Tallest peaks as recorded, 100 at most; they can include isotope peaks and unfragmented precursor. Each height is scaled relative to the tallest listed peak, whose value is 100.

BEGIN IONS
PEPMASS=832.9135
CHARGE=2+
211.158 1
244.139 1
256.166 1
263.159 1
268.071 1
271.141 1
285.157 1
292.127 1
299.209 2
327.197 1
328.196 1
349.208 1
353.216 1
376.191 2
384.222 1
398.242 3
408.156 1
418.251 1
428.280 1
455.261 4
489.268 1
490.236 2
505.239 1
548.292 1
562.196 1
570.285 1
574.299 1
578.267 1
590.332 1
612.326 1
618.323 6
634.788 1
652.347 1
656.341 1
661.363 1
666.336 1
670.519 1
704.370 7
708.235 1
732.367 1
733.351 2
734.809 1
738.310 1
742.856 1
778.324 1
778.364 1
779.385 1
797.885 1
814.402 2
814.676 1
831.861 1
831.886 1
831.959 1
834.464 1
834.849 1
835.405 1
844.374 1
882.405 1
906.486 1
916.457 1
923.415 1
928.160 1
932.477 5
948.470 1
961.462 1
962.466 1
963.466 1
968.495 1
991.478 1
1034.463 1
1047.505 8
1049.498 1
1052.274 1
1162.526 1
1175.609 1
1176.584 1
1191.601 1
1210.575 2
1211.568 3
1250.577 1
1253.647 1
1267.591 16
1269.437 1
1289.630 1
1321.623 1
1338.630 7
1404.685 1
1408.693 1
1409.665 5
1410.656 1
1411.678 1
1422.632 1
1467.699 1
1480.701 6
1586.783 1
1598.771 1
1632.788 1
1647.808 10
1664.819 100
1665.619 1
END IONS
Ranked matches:
1. ALAAAGYDVEK[hydroxyisobutyryl]NNSR [fairly high, 90%]
PTMs: hydroxyisobutyrylation on K11
Molecular formula: C70H113N21O26
Precursor mass error: -2.5 ppm
Share of listed intensity explained: 77%
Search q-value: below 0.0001
Observed mass: 1663.812 Da
Residues the ladder does not order: A1-L2, V9-E10, N13-R15
Annotation:
244.139	y2-H2O
256.166	b3
271.141	internal AAAG
292.127	internal AGY
376.191	y3
398.242	b5
455.261	b6
490.236	y4
590.332	a7
618.323	b7
704.370	y5
733.351	b8
814.402	b9-H2O
932.477	y7
961.462	b10
962.466	b10 13C
1047.505	y8
1210.575	y9
1250.577	y10-NH3
1267.591	y10
1289.630	b12
1338.630	y11
1409.665	y12
1410.656	y12 13C
1480.701	y13
1664.819	precursor

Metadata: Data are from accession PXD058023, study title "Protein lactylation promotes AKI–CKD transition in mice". Biological source: Mus musculus. The sample: material: kidney. The peptides result from digestion with trypsin. Spectrometer: timsTOF Pro. Fragment peaks have been charge-reduced to 1+ wherever their charge could be determined.